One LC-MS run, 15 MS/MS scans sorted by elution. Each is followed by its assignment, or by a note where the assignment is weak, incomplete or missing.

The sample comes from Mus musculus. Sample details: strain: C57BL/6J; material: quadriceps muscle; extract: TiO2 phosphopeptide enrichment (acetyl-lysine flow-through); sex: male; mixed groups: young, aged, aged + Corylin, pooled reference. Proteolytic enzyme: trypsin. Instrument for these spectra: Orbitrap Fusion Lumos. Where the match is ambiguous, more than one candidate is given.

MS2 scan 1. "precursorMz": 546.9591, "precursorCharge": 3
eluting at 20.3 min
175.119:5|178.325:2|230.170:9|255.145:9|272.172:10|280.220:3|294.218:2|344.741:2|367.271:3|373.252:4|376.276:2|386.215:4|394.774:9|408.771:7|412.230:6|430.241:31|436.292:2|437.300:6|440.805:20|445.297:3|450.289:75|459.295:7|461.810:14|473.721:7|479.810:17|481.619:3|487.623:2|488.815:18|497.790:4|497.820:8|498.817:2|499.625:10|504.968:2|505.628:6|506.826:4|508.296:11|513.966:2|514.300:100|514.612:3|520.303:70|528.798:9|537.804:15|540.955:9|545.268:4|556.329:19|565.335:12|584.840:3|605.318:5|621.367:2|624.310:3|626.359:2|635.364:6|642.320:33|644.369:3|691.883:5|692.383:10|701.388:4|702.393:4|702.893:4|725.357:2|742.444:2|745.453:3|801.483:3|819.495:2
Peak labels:
y1: 175.119
y2: 272.172
y4: 430.241
y5: 545.268
y6: 642.320
b1^2+: 294.218
b2^2+: 344.741
b3^2+: 373.252
b4^2+: 408.771
b7^2+: 605.318
y2-NH3: 255.145
y4-H2O: 412.230
y6-H2O: 624.310
y7-H3PO4: 725.357
b5-H3PO4^2+: 450.289
b6-H3PO4^2+: 498.817
b7-H3PO4^2+: 556.329
b8-H3PO4^2+: 584.840
b9-H3PO4^2+: 635.364
precursor-H3PO4^3+: 514.300
precursor-H2O^3+: 540.955
cleaved tag: 230.170
Ranked matches:
1) [TMT6plex]-K[TMT6plex]TGAT[Phospho]PN[Deamidated]GTPR [0.90]
From protein: Ras-related GTP-binding protein D (Rragd, Q7TT45) | Position in protein: 436-446 | Stretches of unproven order: G8-T9

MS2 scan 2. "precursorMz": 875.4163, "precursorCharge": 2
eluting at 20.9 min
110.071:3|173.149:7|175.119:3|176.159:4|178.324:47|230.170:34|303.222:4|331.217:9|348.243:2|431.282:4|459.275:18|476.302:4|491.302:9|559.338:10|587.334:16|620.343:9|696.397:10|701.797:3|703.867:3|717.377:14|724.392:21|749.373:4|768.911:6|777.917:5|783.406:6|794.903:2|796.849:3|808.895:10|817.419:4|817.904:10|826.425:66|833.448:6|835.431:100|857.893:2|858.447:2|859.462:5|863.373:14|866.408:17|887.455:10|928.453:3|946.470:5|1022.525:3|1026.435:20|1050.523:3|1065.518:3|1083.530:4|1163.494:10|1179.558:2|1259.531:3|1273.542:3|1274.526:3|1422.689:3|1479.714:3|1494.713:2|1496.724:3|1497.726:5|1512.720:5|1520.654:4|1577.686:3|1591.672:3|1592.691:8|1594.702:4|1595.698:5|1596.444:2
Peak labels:
y2: 491.302
y3: 620.343
y4: 863.373
y5: 1026.435
y6: 1163.494
b1: 331.217
b2: 459.275
b3: 587.334
b4: 724.392
b5: 887.455
b7: 1259.531
b8^2+: 808.895
y7-H2O: 1273.542
y7-NH3: 1274.526
y8-NH3^2+: 701.797
a1: 303.222
a2: 431.282
a3: 559.338
a4: 696.397
a5: 859.462
precursor-H3PO4^2+: 826.425
precursor-H2O^2+: 866.408
imm(H): 110.071
cleaved tag: 230.170
Ranked matches:
1) [TMT6plex]-TQQHYY[Phospho]EK[TMT6plex]D [0.98]
Stretches of unproven order: none

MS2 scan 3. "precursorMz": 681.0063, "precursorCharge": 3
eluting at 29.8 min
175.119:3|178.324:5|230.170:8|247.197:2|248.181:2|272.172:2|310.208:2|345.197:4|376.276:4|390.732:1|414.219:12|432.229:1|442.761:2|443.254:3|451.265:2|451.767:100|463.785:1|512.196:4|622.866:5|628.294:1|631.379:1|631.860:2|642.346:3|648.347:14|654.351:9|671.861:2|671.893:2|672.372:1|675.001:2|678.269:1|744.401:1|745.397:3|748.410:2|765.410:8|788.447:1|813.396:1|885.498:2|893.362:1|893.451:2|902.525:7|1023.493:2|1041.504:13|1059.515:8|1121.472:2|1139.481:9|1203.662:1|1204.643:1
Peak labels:
y1: 175.119
y3^2+: 310.208
y6: 902.525
y6^2+: 451.767
y12^2+: 765.410
b1: 345.197
b2: 512.196
b8: 1139.481
y5-NH3: 788.447
y6-NH3: 885.498
y6-H2O^2+: 442.761
y6-NH3^2+: 443.254
b2-H3PO4: 414.219
b4-H2O: 678.269
b6-H3PO4: 813.396
b6-H2O: 893.362
b8-H3PO4: 1041.504
b8-H2O: 1121.472
precursor-H3PO4^3+: 648.347
precursor-H2O^3+: 675.001
internal PSQSLD: 628.294
cleaved tag: 230.170
Ranked matches:
1) [TMT6plex]-DS[Phospho]PSQSLDPGESK[TMT6plex]R [0.90]
From protein: Ribosomal protein S6 kinase delta-1 (Rps6kc1, Q8BLK9) | Position in protein: 633-646 | Stretches of unproven order: P3-D8, P9-E11, S12-K13

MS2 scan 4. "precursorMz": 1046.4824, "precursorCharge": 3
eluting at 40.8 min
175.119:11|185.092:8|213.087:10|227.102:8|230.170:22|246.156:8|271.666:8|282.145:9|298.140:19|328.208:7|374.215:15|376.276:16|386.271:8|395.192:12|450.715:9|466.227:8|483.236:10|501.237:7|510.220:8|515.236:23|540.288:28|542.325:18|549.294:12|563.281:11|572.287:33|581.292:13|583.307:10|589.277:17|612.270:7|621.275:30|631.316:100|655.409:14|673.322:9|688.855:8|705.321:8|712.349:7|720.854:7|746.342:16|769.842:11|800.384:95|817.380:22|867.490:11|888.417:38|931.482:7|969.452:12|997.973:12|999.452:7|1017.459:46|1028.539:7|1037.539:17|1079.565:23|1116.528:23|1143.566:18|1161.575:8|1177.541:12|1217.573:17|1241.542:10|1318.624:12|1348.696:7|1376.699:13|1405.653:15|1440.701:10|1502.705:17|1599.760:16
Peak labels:
y1: 175.119
y2: 246.156
y3: 374.215
y6: 631.316
y7: 746.342
y8: 817.380
y9: 888.417
y10: 1017.459
y11: 1116.528
y12: 1217.573
y13: 1318.624
y14: 1405.653
y15: 1502.705
y16: 1599.760
y16^2+: 800.384
b1: 386.271
b5^2+: 450.715
b6^2+: 515.236
b8: 1241.542
b8^2+: 621.275
b10^2+: 705.321
b11^2+: 769.842
y10-H2O: 999.452
b3-H3PO4: 542.325
b3-H3PO4^2+: 271.666
b4-H3PO4: 655.409
b4-H3PO4^2+: 328.208
b6-H3PO4: 931.482
b7-H3PO4: 1028.539
b8-H3PO4: 1143.566
b8-CH4SO: 1177.541
b8-H3PO4^2+: 572.287
b8-H2O^2+: 612.270
b11-H3PO4: 1440.701
b11-H3PO4^2+: 720.854
internal PS: 185.092
internal PD: 213.087
internal EP: 227.102
internal PPS: 282.145
internal PAE: 298.140
internal PAEP: 395.192
internal PDPAE: 510.220
internal PPSTTV: 583.307
cleaved tag: 230.170
Ranked matches:
1) [TMT6plex]-RSS[Phospho]LM[Oxidation]EPDPAEPPSTTVEAAN[Deamidated]GAEQAR [0.90]
From protein: Smoothelin (Smtn, A0AAQ4VMU7) | Position in protein: 140-166 | Stretches of unproven order: S2-M5, P7-D8, P9-A10, G22-E24

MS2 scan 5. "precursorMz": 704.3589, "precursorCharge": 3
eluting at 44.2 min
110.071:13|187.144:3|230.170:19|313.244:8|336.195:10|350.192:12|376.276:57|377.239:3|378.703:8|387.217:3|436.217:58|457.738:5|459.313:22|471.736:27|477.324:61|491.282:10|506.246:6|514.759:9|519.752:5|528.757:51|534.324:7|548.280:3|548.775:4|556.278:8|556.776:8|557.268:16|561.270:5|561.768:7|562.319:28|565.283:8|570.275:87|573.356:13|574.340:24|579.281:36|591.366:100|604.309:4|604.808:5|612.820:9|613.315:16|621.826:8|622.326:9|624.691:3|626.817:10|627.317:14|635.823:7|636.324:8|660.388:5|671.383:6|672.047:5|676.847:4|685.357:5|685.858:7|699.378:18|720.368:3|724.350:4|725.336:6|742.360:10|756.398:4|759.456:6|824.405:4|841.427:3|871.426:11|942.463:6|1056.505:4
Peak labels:
y1: 376.276
y2: 477.324
y3: 591.366
b1: 377.239
b2: 491.282
b3: 562.319
b4: 699.378
b4^2+: 350.192
b5: 756.398
b5^2+: 378.703
b6: 871.426
b6^2+: 436.217
b7: 942.463
b7^2+: 471.736
b8: 1056.505
b8^2+: 528.757
b9^2+: 579.281
b10^2+: 635.823
b11^2+: 685.357
y2-H2O: 459.313
y3-H2O: 573.356
y3-NH3: 574.340
b8-H2O^2+: 519.752
b9-H2O^2+: 570.275
b10-H2O^2+: 626.817
b11-NH3^2+: 676.847
a3: 534.324
a4: 671.383
imm(H): 110.071
cleaved tag: 230.170
b10-H2O^2+ M+1: 627.317
b10^2+ M+1: 636.324
b11^2+ M+1: 685.858
Ranked matches:
1) [TMT6plex]-FNAHGDANTIVC[Methylthio]NTK[TMT6plex] selected as M+2 [0.99]
From protein: Galectin-1 (Lgals1, P16045) | Position in protein: 50-64 | Stretches of unproven order: none

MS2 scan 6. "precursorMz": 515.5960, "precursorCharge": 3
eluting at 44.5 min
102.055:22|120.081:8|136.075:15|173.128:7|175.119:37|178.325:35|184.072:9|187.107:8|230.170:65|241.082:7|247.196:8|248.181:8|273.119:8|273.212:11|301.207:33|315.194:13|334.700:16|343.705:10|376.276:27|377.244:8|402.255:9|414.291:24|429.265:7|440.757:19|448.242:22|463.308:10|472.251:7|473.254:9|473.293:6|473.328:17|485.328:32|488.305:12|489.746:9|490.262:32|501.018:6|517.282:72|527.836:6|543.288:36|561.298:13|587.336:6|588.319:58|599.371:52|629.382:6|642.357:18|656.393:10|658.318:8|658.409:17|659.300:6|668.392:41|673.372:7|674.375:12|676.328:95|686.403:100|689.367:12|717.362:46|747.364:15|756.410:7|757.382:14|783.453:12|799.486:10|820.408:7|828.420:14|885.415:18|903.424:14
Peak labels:
y1: 175.119
y4: 472.251
y5: 543.288
y6: 642.357
y7: 757.382
y8: 828.420
b1: 301.207
b2: 402.255
b3: 517.282
b4: 588.319
b5: 717.362
b7: 903.424
b7-H2O: 885.415
a1: 273.212
a5: 689.367
imm(E): 102.055
cleaved tag: 230.170
Ranked matches:
1) [TMT6plex]-ATDAEADVASLN[Ammonia-loss]R [0.70]

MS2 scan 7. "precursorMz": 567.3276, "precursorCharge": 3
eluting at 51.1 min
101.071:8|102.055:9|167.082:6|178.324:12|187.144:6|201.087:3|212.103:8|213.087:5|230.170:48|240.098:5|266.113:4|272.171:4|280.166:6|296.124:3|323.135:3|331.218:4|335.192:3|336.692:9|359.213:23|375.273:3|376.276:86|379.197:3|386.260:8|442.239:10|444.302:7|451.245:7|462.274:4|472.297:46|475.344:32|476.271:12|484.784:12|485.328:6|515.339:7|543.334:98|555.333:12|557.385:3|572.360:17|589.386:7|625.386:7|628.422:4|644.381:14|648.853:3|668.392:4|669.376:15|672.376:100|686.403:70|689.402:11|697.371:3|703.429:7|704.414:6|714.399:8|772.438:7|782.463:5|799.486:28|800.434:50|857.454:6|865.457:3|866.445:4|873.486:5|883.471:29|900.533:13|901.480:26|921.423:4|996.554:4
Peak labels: nothing assigned
Ranked matches: no confident match

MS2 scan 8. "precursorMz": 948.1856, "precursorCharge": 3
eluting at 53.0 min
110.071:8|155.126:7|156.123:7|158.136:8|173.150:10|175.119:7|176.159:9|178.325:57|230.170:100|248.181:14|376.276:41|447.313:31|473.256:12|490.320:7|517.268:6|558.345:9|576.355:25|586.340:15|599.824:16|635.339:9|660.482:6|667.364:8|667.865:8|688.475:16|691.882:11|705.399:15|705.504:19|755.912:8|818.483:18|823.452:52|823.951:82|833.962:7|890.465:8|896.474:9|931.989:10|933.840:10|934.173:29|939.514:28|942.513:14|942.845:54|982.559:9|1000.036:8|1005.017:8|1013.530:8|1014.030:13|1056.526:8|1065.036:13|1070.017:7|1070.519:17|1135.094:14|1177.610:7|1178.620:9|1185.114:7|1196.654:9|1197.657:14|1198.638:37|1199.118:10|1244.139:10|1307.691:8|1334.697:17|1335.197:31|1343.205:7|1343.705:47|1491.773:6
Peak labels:
y1: 376.276
y2: 447.313
y3: 576.355
y4: 705.399
y5: 818.483
y8: 1177.610
y9^2+: 667.364
y12^2+: 823.951
y14^2+: 931.989
b2: 688.475
b6: 1196.654
y3-H2O: 558.345
b12-H2O^2+: 939.514
a2: 660.482
precursor-NH3^3+: 942.513
cleaved tag: 230.170
y9^2+ M+1: 667.865
y8 M+1: 1178.620
Ranked matches:
1) [TMT6plex]-TK[TMT6plex]YETDAIQ[Deamidated]RTEELEEAK[TMT6plex] [0.45]
2) [TMT6plex]-TK[TMT6plex]YETDAIQRTEELEEAK[TMT6plex] selected as M+1 [0.45]

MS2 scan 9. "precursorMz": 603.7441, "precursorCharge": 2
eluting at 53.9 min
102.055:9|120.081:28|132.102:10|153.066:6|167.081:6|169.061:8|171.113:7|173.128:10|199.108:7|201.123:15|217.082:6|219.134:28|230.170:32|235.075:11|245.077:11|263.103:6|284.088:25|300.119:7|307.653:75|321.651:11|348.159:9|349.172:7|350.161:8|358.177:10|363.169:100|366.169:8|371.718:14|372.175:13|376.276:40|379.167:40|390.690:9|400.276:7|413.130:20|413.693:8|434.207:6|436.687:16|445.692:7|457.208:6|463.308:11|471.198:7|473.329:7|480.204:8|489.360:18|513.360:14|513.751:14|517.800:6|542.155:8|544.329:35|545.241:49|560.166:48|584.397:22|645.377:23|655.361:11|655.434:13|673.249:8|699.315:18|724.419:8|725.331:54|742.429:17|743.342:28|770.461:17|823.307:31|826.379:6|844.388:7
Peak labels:
y1: 132.102
y2: 219.134
y3: 366.169
b1: 379.167
y2-H2O: 201.123
y3-H2O: 348.159
b3-H3PO4: 545.241
b5-H3PO4: 743.342
b5-H2O: 823.307
cleaved tag: 230.170
Ranked matches:
1) [TMT6plex]-C[Methylthio]PS[Phospho]PTM[Oxidation]SL [0.99]
From protein: Synaptopodin (Synpo, Q8CC35) | Position in protein: 738-745 | Stretches of unproven order: P2-T5

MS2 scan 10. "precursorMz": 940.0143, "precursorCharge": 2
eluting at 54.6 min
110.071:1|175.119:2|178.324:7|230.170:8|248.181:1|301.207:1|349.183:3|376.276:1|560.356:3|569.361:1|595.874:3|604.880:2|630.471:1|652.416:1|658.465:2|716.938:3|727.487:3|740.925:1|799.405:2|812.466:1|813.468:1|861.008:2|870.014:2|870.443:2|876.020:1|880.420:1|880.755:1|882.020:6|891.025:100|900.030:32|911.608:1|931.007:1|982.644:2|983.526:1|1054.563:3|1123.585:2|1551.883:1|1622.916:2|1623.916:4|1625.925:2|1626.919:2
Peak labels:
y1: 175.119
y3: 349.183
b1: 301.207
b2: 658.465
b3-H3PO4: 727.487
b5-H3PO4: 911.608
b6-H3PO4: 982.644
b7-H3PO4^2+: 560.356
b8-H3PO4^2+: 595.874
b9-H3PO4^2+: 652.416
a2: 630.471
precursor-NH3^2+: 931.007
imm(H): 110.071
cleaved tag: 230.170
Ranked matches:
1) [TMT6plex]-AK[TMT6plex]S[Phospho]ALAHALQSSR selected as M+1 [0.55]

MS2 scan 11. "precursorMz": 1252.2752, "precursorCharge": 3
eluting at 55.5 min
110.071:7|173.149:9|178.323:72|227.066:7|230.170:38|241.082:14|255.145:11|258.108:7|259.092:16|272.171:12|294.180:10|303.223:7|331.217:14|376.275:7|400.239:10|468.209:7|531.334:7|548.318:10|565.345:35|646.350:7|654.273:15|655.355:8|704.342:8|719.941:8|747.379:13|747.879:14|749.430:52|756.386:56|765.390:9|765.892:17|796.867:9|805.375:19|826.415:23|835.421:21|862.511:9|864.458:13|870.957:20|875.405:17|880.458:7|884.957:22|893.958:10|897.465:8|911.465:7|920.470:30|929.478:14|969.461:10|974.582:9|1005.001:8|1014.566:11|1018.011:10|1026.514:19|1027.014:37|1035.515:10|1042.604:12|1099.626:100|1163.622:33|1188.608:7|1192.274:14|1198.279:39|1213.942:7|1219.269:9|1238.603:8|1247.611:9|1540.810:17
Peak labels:
y2: 272.171
y5: 565.345
y7: 749.430
y8: 862.511
y11: 1163.622
b1: 331.217
b3: 531.334
b7: 974.582
b10^2+: 704.342
b12^2+: 805.375
b16^2+: 969.461
y2-NH3: 255.145
y5-NH3: 548.318
y10-CH4SO: 1042.604
y11-CH4SO: 1099.626
y16-CH4SO: 1540.810
y21-H2O^2+: 1035.515
b2-H2O: 400.239
b10-H3PO4^2+: 655.355
b12-H3PO4^2+: 756.386
b12-NH3^2+: 796.867
b14-H3PO4^2+: 835.421
b14-H2O^2+: 875.405
b15-H3PO4^2+: 884.957
b16-H3PO4^2+: 920.470
b18-H3PO4^2+: 1026.514
a1: 303.223
precursor-H3PO4^3+: 1219.269
internal AAD: 258.108
internal PPV: 294.180
internal PDSPA: 468.209
imm(H): 110.071
cleaved tag: 230.170
b18-H3PO4^2+ M+1: 1027.014
Ranked matches:
1) [TMT6plex]-TSLSSLRS[Phospho]EHSN[Deamidated]GTVAPDSPAADGPM[Oxidation]LPSPPVPR selected as M+1 [0.90]
From protein: Junctophilin-2 (Jph2, Q9ET78) | Position in protein: 161-194 | Stretches of unproven order: S2-L3, S4-R7, S8-H10, S11-N12, G13-A16, P17-D23, G24-M26, P28-S29, P30-V32, P33-R34

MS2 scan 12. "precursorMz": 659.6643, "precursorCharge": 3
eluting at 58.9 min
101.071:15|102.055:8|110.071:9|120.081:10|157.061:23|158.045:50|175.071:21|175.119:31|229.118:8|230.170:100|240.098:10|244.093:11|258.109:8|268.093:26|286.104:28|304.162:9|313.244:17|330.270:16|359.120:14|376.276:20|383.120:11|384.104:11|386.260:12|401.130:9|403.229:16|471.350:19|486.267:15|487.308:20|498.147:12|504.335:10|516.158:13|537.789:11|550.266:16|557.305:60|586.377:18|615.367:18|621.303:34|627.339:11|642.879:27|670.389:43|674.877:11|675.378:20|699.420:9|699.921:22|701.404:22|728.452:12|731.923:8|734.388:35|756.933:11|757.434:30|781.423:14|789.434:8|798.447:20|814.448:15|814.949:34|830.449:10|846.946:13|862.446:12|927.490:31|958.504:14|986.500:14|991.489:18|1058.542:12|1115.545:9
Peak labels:
y1: 175.119
y2: 304.162
y3: 403.229
y4: 550.266
y5: 621.303
y6: 734.388
y7: 862.446
y8: 991.489
b6: 986.500
b7: 1115.545
y4-CH4SO: 486.267
y5-CH4SO: 557.305
y6-CH4SO: 670.389
y7-CH4SO: 798.447
y8-CH4SO: 927.490
a6: 958.504
imm(Q): 101.071
imm(E): 102.055
cleaved tag: 230.170
Ranked matches:
1) [TMT6plex]-GQDDLK[Succinyl]EQLAM[Oxidation]VER [0.90]
From protein: Myosin-4 (Myh4, Q5SX39) | Position in protein: 1667-1680 | Stretches of unproven order: G1-K6

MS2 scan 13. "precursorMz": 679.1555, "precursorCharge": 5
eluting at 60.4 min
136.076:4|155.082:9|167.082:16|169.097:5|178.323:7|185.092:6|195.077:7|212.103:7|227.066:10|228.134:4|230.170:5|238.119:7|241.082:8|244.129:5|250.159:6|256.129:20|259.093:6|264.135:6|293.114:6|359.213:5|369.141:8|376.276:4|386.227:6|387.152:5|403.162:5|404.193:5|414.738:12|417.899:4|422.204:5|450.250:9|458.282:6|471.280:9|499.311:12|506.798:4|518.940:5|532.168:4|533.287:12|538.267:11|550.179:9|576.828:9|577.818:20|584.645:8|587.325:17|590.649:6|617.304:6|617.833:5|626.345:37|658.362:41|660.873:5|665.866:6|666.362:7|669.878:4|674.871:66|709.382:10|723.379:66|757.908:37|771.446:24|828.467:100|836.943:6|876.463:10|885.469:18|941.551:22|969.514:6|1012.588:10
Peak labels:
y4: 499.311
y4^2+: 250.159
y11^2+: 577.818
y12^2+: 626.345
y12^3+: 417.899
y13^2+: 674.871
y13^3+: 450.250
y15^3+: 538.267
b1: 359.213
b2: 458.282
b3: 587.325
b4: 658.362
b5: 771.446
b6: 828.467
b7: 941.551
b8: 1012.588
y9-NH3: 969.514
y12-NH3^2+: 617.833
y13-H2O^2+: 665.866
y13-NH3^2+: 666.362
y14-H3PO4^2+: 709.382
y15-H3PO4^2+: 757.908
y17-H3PO4^2+: 836.943
y18-H3PO4^2+: 885.469
internal PG: 155.082
internal SP-H2O: 167.082
internal PA: 169.097
internal SP: 185.092
internal SPA-H2O: 238.119
internal GVS: 244.129
internal SPA: 256.129
cleaved tag: 230.170
Ranked matches:
1) [TMT6plex]-Q[Deamidated]VEALGLATGVSPAPGTPS[Phospho]PPPAATVTDRAPR [0.85]
From protein: Smoothelin-like protein 2 (Smtnl2, Q8CI12) | Position in protein: 80-111 | Stretches of unproven order: T9-T17, P18-S19, P22-D28, R29-R32

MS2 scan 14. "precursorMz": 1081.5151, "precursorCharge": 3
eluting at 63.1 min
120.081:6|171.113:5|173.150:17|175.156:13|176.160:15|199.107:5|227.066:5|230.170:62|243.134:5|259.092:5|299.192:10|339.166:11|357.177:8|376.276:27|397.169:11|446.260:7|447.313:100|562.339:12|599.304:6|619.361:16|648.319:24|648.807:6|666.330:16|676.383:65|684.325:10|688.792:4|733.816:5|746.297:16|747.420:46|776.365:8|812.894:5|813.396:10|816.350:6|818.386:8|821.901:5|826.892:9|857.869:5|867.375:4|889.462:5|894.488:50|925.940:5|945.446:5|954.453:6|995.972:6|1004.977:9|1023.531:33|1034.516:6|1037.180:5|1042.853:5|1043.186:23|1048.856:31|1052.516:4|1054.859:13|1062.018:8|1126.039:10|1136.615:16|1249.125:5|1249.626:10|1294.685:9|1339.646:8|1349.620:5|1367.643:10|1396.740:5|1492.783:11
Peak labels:
y1: 376.276
y2: 447.313
y3: 562.339
y4: 619.361
y5: 676.383
y6: 747.420
y7: 894.488
y8: 1023.531
y9: 1136.615
y11: 1294.685
y13: 1492.783
y16^2+: 889.462
y22^2+: 1249.125
b1: 397.169
b4: 746.297
b2-H3PO4: 446.260
b4-H3PO4: 648.319
b9-H3PO4^2+: 648.807
b9-H2O^2+: 688.792
b10-H3PO4: 1367.643
b10-H3PO4^2+: 684.325
b12-H3PO4^2+: 776.365
b12-H2O^2+: 816.350
b13-H3PO4^2+: 826.892
b13-NH3^2+: 867.375
b15-H3PO4^2+: 925.940
b16-H3PO4^2+: 954.453
b17-H3PO4^2+: 1004.977
b19-H3PO4^2+: 1126.039
b24-H3PO4^2+: 1349.620
precursor-H3PO4^3+: 1048.856
internal TP-CO: 171.113
internal TP: 199.107
internal LE: 243.134
internal APST: 357.177
internal PTGTLE: 599.304
imm(F): 120.081
cleaved tag: 230.170
y22^2+ M+1: 1249.626
Ranked matches:
1) [TMT6plex]-S[Phospho]FSDEREFSAPSTPTGTLEFAGGDAK[TMT6plex] [0.95]
From protein: AHNAK nucleoprotein (Ahnak, E9Q616) | Position in protein: 5555-5580 | Stretches of unproven order: F2-D4, E5-A10, P11-T13, P14-T15, G16-T17

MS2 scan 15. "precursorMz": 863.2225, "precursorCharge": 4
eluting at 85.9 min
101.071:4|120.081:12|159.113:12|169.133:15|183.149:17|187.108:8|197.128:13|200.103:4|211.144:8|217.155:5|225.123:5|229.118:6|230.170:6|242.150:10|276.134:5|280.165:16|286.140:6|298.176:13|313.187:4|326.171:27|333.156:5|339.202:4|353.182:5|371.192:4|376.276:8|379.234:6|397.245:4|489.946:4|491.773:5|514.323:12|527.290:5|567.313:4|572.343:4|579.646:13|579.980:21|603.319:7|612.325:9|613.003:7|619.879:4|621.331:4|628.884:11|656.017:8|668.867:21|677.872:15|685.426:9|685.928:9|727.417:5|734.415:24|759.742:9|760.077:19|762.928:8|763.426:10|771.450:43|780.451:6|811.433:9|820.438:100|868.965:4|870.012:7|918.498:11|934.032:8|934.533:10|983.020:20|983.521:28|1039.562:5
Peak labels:
y2: 217.155
y5: 514.323
b4^2+: 491.773
b5^2+: 527.290
b7^2+: 621.331
b8^2+: 677.872
b9^2+: 734.415
b10^2+: 762.928
b11^2+: 820.438
b12^2+: 868.965
b13^2+: 918.498
b14^2+: 983.020
b15^2+: 1039.562
b7-H3PO4^2+: 572.343
b7-H2O^2+: 612.325
b8-H3PO4^2+: 628.884
b8-H2O^2+: 668.867
b9-H3PO4^2+: 685.426
b11-H2O^2+: 811.433
b14-H3PO4^2+: 934.032
internal SV-CO: 159.113
internal PV-CO: 169.133
internal PI-CO: 183.149
internal SV: 187.108
internal PV: 197.128
internal QA: 200.103
internal PI: 211.144
internal VE: 229.118
internal LQ: 242.150
internal FQ: 276.134
internal PIS-H2O: 280.165
internal IGD: 286.140
internal PIS: 298.176
internal LQA: 313.187
internal PVE: 326.171
internal GFQ: 333.156
internal QPI: 339.202
internal ELQ-H2O: 353.182
internal ELQ: 371.192
internal PISV: 397.245
internal PVELQ: 567.313
imm(Q): 101.071
imm(F): 120.081
cleaved tag: 230.170
b9-H3PO4^2+ M+1: 685.928
b10^2+ M+1: 763.426
b14-H3PO4^2+ M+1: 934.533
b14^2+ M+1: 983.521
Ranked matches:
1) [TMT6plex]-K[TMT6plex]LS[Phospho]DASTLIGDPVELQAVVEGFQPISVV [0.75]
2) [TMT6plex]-K[TMT6plex]LSDAS[Phospho]TLIGDPVELQAVVEGFQPISVV [0.10]
The fragments leave the site open.
From protein: Titin (Ttn, A2ASS6) | Position in protein: 7444-7471